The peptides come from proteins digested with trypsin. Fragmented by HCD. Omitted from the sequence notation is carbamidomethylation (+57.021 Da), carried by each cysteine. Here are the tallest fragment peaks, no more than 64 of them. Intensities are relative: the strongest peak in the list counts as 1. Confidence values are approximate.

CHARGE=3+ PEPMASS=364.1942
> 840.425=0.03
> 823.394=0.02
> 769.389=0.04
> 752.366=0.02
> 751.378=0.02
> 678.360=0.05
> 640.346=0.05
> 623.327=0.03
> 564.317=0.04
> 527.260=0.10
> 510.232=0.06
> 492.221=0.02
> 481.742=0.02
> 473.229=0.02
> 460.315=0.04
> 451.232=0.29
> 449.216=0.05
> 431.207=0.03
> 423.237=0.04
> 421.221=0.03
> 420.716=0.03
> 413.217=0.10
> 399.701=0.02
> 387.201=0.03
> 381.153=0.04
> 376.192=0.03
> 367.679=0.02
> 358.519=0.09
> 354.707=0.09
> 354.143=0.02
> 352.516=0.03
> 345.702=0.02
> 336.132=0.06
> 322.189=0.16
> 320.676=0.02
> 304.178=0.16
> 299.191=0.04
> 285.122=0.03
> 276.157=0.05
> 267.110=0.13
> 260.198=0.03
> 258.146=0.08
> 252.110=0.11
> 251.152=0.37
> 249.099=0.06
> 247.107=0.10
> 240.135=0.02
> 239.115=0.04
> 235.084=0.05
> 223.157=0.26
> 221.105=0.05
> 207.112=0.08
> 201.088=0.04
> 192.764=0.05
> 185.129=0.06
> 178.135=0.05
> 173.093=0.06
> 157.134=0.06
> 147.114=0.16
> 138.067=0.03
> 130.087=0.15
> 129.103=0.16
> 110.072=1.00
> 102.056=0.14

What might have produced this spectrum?
HLAELNHQ(deam)K (very strong)

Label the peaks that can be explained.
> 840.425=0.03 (y7)
> 823.394=0.02 (y7-NH3)
> 769.389=0.04 (y6)
> 752.366=0.02 (y6-NH3)
> 751.378=0.02 (y6-H2O)
> 678.360=0.05 (b6)
> 640.346=0.05 (y5)
> 623.327=0.03 (?)
> 564.317=0.04 (b5)
> 527.260=0.10 (y4)
> 510.232=0.06 (y4-NH3)
> 492.221=0.02 (?)
> 481.742=0.02 (?)
> 473.229=0.02 (?)
> 460.315=0.04 (?)
> 451.232=0.29 (b4)
> 449.216=0.05 (?)
> 431.207=0.03 (?)
> 423.237=0.04 (a4)
> 421.221=0.03 (?)
> 420.716=0.03 (y7 2+)
> 413.217=0.10 (y3)
> 399.701=0.02 (b7-NH3 2+)
> 387.201=0.03 (?)
> 381.153=0.04 (internal-NHQ(deam))
> 376.192=0.03 (y6-H2O 2+)
> 367.679=0.02 (?)
> 358.519=0.09 (parent-NH3 3+)
> 354.707=0.09 (?)
> 354.143=0.02 (?)
> 352.516=0.03 (?)
> 345.702=0.02 (?)
> 336.132=0.06 (?)
> 322.189=0.16 (b3)
> 320.676=0.02 (y5 2+)
> 304.178=0.16 (b3-H2O)
> 299.191=0.04 (?)
> 285.122=0.03 (?)
> 276.157=0.05 (y2)
> 267.110=0.13 (internal-HQ(deam))
> 260.198=0.03 (?)
> 258.146=0.08 (y2-H2O)
> 252.110=0.11 (internal-NH)
> 251.152=0.37 (b2)
> 249.099=0.06 (?)
> 247.107=0.10 (?)
> 240.135=0.02 (?)
> 239.115=0.04 (internal-HQ(deam)-CO)
> 235.084=0.05 (?)
> 223.157=0.26 (a2)
> 221.105=0.05 (?)
> 207.112=0.08 (y3 2+)
> 201.088=0.04 (internal-AE)
> 192.764=0.05 (?)
> 185.129=0.06 (internal-LA)
> 178.135=0.05 (?)
> 173.093=0.06 (internal-AE-CO)
> 157.134=0.06 (internal-LA-CO)
> 147.114=0.16 (y1)
> 138.067=0.03 (?)
> 130.087=0.15 (y1-NH3)
> 129.103=0.16 (y1-H2O)
> 110.072=1.00 (immonium H)
> 102.056=0.14 (immonium E)

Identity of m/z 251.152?
Assignment for m/z 251.152: b2, i.e. the first 2 residues (HL), charge 1+.

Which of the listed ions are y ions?
y1, y2, y3, y4, y5, y6 and y7.